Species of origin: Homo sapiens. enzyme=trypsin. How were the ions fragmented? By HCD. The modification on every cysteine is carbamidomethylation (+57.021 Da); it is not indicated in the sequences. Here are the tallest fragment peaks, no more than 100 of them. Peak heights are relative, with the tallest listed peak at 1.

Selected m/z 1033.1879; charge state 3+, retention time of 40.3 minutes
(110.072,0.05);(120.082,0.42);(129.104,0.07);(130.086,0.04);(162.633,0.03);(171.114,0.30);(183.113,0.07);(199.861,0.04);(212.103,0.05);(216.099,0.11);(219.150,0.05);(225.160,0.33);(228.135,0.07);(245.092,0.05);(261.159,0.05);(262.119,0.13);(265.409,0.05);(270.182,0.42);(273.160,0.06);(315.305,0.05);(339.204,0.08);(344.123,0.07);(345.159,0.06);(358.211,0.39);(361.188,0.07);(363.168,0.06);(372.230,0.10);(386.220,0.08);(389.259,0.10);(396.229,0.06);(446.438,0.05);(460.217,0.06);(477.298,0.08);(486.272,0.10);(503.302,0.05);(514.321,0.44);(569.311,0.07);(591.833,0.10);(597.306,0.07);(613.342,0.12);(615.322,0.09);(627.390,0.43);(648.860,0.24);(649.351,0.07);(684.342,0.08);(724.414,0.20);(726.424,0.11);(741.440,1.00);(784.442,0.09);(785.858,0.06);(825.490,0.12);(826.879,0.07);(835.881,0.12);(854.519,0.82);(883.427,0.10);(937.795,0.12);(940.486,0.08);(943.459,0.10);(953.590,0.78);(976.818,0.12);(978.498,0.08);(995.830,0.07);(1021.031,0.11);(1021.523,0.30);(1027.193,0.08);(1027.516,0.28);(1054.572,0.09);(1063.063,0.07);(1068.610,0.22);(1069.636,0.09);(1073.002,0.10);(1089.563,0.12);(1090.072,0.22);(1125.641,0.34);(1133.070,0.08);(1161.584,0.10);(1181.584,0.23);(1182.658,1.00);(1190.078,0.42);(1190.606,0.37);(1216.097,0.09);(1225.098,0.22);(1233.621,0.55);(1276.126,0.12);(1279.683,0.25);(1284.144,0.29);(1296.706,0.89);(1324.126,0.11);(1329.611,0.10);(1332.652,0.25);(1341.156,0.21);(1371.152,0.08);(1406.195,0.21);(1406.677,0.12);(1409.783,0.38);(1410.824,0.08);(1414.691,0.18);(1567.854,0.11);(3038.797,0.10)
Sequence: IGVFNTSGGSHSGQNSGTLNGGDVINLRPNK
Estimated confidence: firm, 99%
Mods: none; Theoretical neutral mass: 3096.5337 Da; Backbone bonds with an ion: 23 of 30; Protein match: Ras-related protein Rab-23 (RAB23, Q9ULC3); Neutral mass: 3096.542 Da
Peak annotations: 110.07 [imm H], 120.08 [imm F], 129.10 [y1-H2O], 130.09 [y1-NH3], 171.11 [b2], 212.10 [internal PN], 216.10 [internal NT], 228.14 [internal LN], 261.16 [y2], 262.12 [internal FN], 270.18 [b3], 344.12 [internal NGGD], 345.16 [internal FNT-H2O], 358.21 [y3], 361.19 [internal VFN], 363.17 [internal FNT], 477.30 [y8++], 591.83 [y11++], 615.32 [b6-NH3], 627.39 [y5], 648.86 [y12++], 724.41 [y6-NH3], 741.44 [y6], 784.44 [y15++], 785.86 [b17-NH3++], 835.88 [b18-H2O++], 854.52 [y7], 940.49 [y18-NH3++], 943.46 [y28+++], 953.59 [y8], 1021.03 [y20++], 1027.19 [prec-H2O+++], 1027.52 [prec-NH3+++], 1068.61 [y9], 1073.00 [b23++], 1089.56 [y21++], 1090.07 [y21++ M+1], 1125.64 [y10], 1133.07 [y22++], 1161.58 [y23++], 1181.58 [y24-NH3++], 1182.66 [y11], 1190.08 [y24++], 1225.10 [y25-NH3++], 1233.62 [y25++], 1279.68 [y12-NH3], 1284.14 [y26++], 1296.71 [y12], 1329.61 [b14], 1332.65 [y27-NH3++], 1341.16 [y27++], 1406.20 [y28-NH3++], 1409.78 [y13], 1414.69 [y28++], 1567.85 [y15]